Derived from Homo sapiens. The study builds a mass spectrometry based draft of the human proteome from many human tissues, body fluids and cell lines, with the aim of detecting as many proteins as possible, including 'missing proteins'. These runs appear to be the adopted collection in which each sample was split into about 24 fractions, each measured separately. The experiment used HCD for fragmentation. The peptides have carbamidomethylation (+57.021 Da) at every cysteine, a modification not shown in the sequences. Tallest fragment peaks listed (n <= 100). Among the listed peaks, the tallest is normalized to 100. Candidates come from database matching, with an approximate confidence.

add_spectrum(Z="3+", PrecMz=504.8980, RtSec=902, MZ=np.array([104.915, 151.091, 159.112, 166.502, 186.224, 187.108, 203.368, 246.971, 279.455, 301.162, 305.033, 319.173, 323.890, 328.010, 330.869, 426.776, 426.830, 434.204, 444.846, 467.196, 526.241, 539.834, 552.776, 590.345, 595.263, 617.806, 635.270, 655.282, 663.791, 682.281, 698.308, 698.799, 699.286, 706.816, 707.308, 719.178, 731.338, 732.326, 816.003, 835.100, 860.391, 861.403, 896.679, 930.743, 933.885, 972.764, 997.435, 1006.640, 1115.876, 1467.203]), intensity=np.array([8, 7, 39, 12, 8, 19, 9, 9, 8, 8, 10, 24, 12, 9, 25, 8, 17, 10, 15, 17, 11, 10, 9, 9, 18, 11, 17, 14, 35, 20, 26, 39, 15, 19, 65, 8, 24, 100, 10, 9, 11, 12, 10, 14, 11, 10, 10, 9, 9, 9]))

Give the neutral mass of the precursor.
1511.672 Da, calculated as (m/z − 1.00728) × 3.

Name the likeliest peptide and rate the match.
1. VSGASNHQPNSN(deam)SGR	95%

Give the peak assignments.
159.112 -> a_2, 187.108 -> b_2, 301.162 -> y_3-H2O, 319.173 -> y_3, 434.204 -> y_4, 467.196 -> internal-SNHQ, 635.270 -> y_6, 655.282 -> y_13-NH3^2+, 663.791 -> y_13^2+, 698.308 -> y_14-H2O^2+, 698.799 -> y_14-NH3^2+, 707.308 -> y_14^2+, 732.326 -> y_7, 860.391 -> y_8, 997.435 -> y_9

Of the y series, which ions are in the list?
y3, y4, y6, y7, y8, y9, y13 and y14.

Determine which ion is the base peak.
m/z 732.326 is labelled y_7, which refers to the last 7 residues (PNSNSGR), charge 1+.